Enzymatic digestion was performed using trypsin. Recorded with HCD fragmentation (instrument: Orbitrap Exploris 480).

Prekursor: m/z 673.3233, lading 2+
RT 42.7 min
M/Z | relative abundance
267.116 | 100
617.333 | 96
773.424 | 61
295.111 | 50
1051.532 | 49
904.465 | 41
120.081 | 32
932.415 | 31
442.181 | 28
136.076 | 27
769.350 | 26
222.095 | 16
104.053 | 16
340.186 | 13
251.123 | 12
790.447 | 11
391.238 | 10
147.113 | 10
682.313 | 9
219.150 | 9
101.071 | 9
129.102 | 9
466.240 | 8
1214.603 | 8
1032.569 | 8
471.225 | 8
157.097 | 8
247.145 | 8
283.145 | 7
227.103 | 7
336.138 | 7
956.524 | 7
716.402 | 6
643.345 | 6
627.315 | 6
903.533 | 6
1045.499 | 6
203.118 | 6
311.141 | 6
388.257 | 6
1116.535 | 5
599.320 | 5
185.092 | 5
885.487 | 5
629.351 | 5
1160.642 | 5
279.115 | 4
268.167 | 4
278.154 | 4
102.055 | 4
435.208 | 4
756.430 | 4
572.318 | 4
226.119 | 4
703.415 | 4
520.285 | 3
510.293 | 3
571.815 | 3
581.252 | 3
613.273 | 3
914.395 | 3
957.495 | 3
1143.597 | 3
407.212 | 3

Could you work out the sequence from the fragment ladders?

Precursor m/z 673.3233, charge 2+, neutral mass 1344.632 Da.

y ions: C-terminus first, starting mass water plus a proton (19.018):
y1 147.113: +128.095 = K
y2 278.154: +131.041 = M
y3 391.238: +113.084 = L/I
y4 520.285: +129.047 = E
y5 617.333: +97.048 = P
y6 716.402: +99.069 = V
y7 773.424: +57.022 = G
y8 904.465: +131.041 = M
y9 1051.532: +147.067 = F
y10 1214.603: +163.071 = Y
From: last y ion; to: whole peptide (MH+); difference: 131.04 = M

b ladder (N-terminus first), start = proton (1.007):
b2 295.111: +294.104 = a gap that may be F + M(+15.99), or M + Y (this step gives no order)
b3 442.181: +147.070 = F

The match is MYFMGVPELMK (calculated mass 1344.628 Da). These steps cannot tell L from I.

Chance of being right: 99%
Peaks accounted for:
- y1, 147.113
- y2, 278.154
- y3, 391.238
- y4, 520.285
- y5, 617.333
- y6, 716.402
- y7, 773.424
- y8, 904.465
- y9, 1051.532
- y10, 1214.603
- b2, 295.111
- b3, 442.181
- y1-H2O, 129.102
- y5-H2O, 599.320
- a2, 267.116
- internal GV, 157.097
- internal PE, 227.103
- internal FM-CO, 251.123
- internal FM, 279.115
- internal YF-CO, 283.145
- internal YF, 311.141
- internal FMG, 336.138
- internal PEL, 340.186
- internal FMGV, 435.208
- internal PELM, 471.225
- imm(E), 102.055
- imm(M), 104.053
- imm(F), 120.081
- imm(Y), 136.076